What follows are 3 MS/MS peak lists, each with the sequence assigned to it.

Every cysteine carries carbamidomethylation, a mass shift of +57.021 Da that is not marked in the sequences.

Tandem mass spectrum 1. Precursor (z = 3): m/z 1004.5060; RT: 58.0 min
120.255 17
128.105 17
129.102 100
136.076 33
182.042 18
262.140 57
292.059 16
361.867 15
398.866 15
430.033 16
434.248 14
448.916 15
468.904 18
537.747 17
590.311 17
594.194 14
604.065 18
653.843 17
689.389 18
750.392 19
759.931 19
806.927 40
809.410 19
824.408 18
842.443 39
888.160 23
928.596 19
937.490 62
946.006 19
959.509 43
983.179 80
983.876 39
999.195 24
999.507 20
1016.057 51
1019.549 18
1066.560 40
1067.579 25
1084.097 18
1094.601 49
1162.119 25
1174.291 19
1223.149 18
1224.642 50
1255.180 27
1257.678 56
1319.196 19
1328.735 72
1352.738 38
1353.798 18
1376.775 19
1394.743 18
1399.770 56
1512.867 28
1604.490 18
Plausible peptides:
1. LNRYNYIEGTKM[+15.9949]LAAYLYEVSQLKD	0.90
Elemental formula: C136H211N33O42S
Bonds covered: 7 of 24
Residues the ladder does not order: L1-Y6, E8-L13, A15-E19, S21-L23, K24-D25
Peak labels:
| m/z | ion |
|---|---|
| 262.140 | y(2) |
| 590.311 | y(5) |
| 689.389 | y(6) |
| 824.408 | b(6) |
| 937.490 | b(7) |
| 806.927 | b(13)++ |
| 842.443 | b(14)++ |
| 983.179 | precursor-CH4SO+++ |
| 136.076 | imm Y |

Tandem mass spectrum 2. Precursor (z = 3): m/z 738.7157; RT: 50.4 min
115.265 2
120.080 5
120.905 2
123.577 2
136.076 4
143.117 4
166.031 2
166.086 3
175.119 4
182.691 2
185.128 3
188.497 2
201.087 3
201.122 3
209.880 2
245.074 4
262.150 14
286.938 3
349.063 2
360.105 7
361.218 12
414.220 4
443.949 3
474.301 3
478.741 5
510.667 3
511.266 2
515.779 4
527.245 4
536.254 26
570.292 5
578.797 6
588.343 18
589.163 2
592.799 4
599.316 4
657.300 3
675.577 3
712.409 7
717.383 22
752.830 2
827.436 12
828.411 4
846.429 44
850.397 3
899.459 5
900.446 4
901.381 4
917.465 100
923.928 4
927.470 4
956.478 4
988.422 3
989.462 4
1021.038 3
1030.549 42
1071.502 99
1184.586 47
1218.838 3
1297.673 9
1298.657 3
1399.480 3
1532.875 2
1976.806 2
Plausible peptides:
1. GLARSNLDEDIIAEENIVSR	0.99
Elemental formula: C92H156N28O35
Bonds covered: 14 of 19
Residues the ladder does not order: G1-N6
Peak labels:
| m/z | ion |
|---|---|
| 175.119 | y(1) |
| 262.150 | y(2) |
| 361.218 | y(3) |
| 474.301 | y(4) |
| 588.343 | y(5) |
| 717.383 | y(6) |
| 846.429 | y(7) |
| 917.465 | y(8) |
| 1030.549 | y(9) |
| 515.779 | y(9)++ |
| 599.316 | b(6) |
| 712.409 | b(7) |
| 827.436 | b(8) |
| 414.220 | b(8)++ |
| 956.478 | b(9) |
| 478.741 | b(9)++ |
| 1071.502 | b(10) |
| 536.254 | b(10)++ |
| 1184.586 | b(11) |
| 592.799 | b(11)++ |
| 1297.673 | b(12) |
| 927.470 | b(17)++ |
| 828.411 | y(7)-H2O |
| 899.459 | y(8)-H2O |
| 900.446 | y(8)-NH3 |
| 527.245 | b(10)-H2O++ |
| 143.117 | a(2) |
| 185.128 | int LA |
| 201.087 | int AE |
| 245.074 | int DE |
| 360.105 | int DED |

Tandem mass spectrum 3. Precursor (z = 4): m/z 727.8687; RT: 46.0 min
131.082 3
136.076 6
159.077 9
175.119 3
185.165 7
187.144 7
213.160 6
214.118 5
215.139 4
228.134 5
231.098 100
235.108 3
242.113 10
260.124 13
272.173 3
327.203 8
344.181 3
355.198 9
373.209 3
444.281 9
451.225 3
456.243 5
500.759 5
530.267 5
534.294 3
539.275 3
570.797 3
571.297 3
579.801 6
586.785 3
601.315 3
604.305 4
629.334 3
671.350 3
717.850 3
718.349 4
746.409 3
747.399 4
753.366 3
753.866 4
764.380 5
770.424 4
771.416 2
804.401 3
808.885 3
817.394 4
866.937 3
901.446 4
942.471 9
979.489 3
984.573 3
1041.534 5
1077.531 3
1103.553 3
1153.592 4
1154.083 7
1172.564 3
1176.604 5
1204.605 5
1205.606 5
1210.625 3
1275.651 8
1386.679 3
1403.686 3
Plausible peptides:
1. TGTLTTNRMTVVQAYVGDVHYKEIPD	0.99
Elemental formula: C127H202N34O42S
Bonds covered: 15 of 25
Residues the ladder does not order: T1-G2, T5-T10, Y15-V16, G17-D18, K22-E23, P25-D26
Peak labels:
| m/z | ion |
|---|---|
| 231.098 | y(2) |
| 344.181 | y(3) |
| 601.315 | y(5) |
| 764.380 | y(6) |
| 901.446 | y(7) |
| 451.225 | y(7)++ |
| 500.759 | y(8)++ |
| 1172.564 | y(10) |
| 586.785 | y(10)++ |
| 717.850 | y(12)++ |
| 753.366 | y(13)++ |
| 817.394 | y(14)++ |
| 866.937 | y(15)++ |
| 159.077 | b(2) |
| 260.124 | b(3) |
| 373.209 | b(4) |
| 1077.531 | b(10) |
| 539.275 | b(10)++ |
| 1176.604 | b(11) |
| 1275.651 | b(12) |
| 808.885 | y(14)-NH3++ |
| 242.113 | b(3)-H2O |
| 355.198 | b(4)-H2O |
| 456.243 | b(5)-H2O |
| 530.267 | b(10)-H2O++ |
| 579.801 | b(11)-H2O++ |
| 629.334 | b(12)-H2O++ |
| 131.082 | a(2) |
| 187.144 | int TL-CO |
| 215.139 | int TL |
| 228.134 | int VQ |
| 235.108 | int AY |
| 327.203 | int VVQ |
| 534.294 | int YKEI |
| 136.076 | imm Y |
| 718.349 | y(12)++ 13C |
| 753.866 | y(13)++ 13C |

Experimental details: The sample derives from Homo sapiens. Precursor fragmentation: HCD.